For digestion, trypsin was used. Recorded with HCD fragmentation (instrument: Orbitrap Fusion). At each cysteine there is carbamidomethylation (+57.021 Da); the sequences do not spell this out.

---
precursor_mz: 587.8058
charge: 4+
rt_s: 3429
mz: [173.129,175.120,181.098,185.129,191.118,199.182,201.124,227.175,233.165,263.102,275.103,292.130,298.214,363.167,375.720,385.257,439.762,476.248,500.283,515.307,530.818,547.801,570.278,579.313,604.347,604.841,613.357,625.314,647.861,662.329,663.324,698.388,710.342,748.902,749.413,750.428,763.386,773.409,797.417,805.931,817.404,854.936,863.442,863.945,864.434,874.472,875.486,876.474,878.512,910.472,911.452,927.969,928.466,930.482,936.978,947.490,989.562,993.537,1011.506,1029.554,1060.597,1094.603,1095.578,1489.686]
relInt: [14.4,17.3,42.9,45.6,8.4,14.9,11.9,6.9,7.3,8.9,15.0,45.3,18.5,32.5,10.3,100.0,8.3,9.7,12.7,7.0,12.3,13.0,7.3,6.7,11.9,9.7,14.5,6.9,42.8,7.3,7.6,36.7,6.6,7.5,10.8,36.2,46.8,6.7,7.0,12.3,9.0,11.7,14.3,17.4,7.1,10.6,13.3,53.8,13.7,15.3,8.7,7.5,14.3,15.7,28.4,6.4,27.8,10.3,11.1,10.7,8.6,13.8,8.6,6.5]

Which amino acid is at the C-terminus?
Residue: arginine (R).

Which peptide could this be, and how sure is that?
YQAIFDNTTSLTDKHLDPIR
P(correct): 99%

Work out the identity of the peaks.
y3+ (385.257), int. AI (185.129), b2+ (292.130), y11++ (647.861), y12++ (698.388), y6+ (750.428), b3+ (363.167), y16++ (936.978), y15++ isotope (863.945), y1+ (175.120), b2-NH3+ (275.103), y5+ (613.357), int. SL-CO (173.129), y15++ (863.442), y16-NH3++ (928.466), y9+ (1094.603), y7+ (878.512), y9++ (547.801), y4+ (500.283), y14++ (805.931), y10++ (604.347), int. SL (201.124), y15-NH3++ (854.936), y6++ (375.720), y8+ (993.537), b4+ (476.248), int. FD (263.102), y7++ (439.762), y16-H2O++ (927.969), y13++ (748.902), y14-NH3++ (797.417)

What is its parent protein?
Receptor-interacting serine/threonine-protein kinase 1 (RIPK1, Q13546), residues 572 to 591.

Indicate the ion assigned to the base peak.
The peak at m/z 385.257 comes from y3+, that is, the last 3 residues (PIR), charge 1+.

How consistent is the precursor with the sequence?
The theoretical m/z is 587.8025, which gives an error of +5.6 ppm.